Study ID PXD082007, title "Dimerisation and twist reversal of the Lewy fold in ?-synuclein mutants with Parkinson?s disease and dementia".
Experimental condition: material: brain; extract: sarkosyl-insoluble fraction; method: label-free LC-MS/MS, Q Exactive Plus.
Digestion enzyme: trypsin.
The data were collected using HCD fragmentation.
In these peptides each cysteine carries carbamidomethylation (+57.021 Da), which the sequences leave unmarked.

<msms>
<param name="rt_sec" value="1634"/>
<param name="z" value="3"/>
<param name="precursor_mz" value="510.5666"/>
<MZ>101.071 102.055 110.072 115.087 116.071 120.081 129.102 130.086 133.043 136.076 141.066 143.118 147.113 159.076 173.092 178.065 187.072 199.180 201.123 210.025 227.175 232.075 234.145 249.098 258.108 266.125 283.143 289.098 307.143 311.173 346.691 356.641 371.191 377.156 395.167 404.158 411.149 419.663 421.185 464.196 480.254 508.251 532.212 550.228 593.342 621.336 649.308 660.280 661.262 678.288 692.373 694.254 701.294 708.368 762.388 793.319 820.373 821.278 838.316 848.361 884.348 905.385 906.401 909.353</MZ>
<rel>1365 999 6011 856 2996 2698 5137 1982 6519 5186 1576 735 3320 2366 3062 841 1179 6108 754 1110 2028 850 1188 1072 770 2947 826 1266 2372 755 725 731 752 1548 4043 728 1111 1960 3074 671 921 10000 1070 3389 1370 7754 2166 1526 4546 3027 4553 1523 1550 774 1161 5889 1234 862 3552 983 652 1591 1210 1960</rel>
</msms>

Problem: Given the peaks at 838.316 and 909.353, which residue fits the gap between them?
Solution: Delta = 71.037; match: alanine (A) (residue mass 71.037).

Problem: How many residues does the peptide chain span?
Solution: The peptide is 12 residues long.

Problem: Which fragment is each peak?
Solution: b4 508.251; b5 621.336; Imm-C(cam) 133.043; internal LL-CO 199.180; Imm-H 110.072; y1-H2O 129.102; b6 692.373; y5-NH3 661.262; b3 395.167; y6 838.316; y4 550.228; y1 147.113; y3 421.185; y5 678.288; b2 266.125; y2 307.143; internal LL 227.175; y1-NH3 130.086; y6^2 419.663; y7 909.353; b3-H2O 377.156; y5-H2O 660.280; a5 593.342; Imm-Q 101.071; internal CQ 289.098; y6-NH3^2 411.149; b2-NH3 249.098; Imm-E 102.055; a4 480.254; internal AC 232.075; internal QE 258.108; b5^2 311.173; internal QEL 371.191; y3-NH3 404.158; b6^2 346.691

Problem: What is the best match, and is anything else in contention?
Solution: HQELLACQENCK (confident, 99%)

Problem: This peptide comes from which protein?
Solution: Nesprin-1 (SYNE1, Q8NF91), residues 855 to 866.